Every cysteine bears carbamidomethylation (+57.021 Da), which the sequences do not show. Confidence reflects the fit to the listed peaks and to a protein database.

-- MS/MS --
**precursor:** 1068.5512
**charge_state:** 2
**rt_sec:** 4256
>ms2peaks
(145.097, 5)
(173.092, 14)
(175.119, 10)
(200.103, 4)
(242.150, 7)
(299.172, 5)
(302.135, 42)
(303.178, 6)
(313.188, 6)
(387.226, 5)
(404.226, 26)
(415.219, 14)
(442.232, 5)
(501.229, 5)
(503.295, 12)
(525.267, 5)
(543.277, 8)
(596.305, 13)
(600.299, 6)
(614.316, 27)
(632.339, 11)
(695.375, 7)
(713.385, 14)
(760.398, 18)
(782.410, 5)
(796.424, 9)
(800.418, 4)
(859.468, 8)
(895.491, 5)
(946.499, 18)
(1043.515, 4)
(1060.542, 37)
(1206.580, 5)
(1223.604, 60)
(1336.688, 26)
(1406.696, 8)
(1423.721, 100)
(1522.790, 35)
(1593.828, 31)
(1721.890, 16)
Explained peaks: y1 175.119; y2 303.178; y3 404.226; y4 503.295; y5 632.339; y6 760.398; y7 859.468; y8 946.499; y9 1060.542; y10 1223.604; y11 1336.688; y12 1423.721; y13 1522.790; y14 1593.828; y15 1721.890; b2 173.092; b3 302.135; b4 415.219; b5 543.277; b6 614.316; b7 713.385; b8 800.418; y9-NH3 1043.515; y10-NH3 1206.580; y12-NH3 1406.696; b5-H2O 525.267; b6-H2O 596.305; b7-H2O 695.375; b8-H2O 782.410; b9-H2O 895.491; a2 145.097; a4 387.226; QA internal 200.103; IQ internal 242.150; QAV internal 299.172; IQA internal 313.188; AEIQ internal 442.232
Candidate sequences:
  TAEIQAVSLYNSVQEVTQR (99%)
Chemical formula: C91H150N26O33; Monoisotopic mass: 2135.0859 Da; Intensity explained: 97%; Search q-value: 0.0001; Protein: Alpha-mannosidase (man2b1, A0A8M2BH83); Species: Danio rerio; Measured neutral mass: 2135.088 Da

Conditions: The sample under study is from Danio rerio. Conditions of this sample: material: gastrointestinal tract. The digesting enzyme was trypsin. Acquisition: HCD on Q Exactive HF.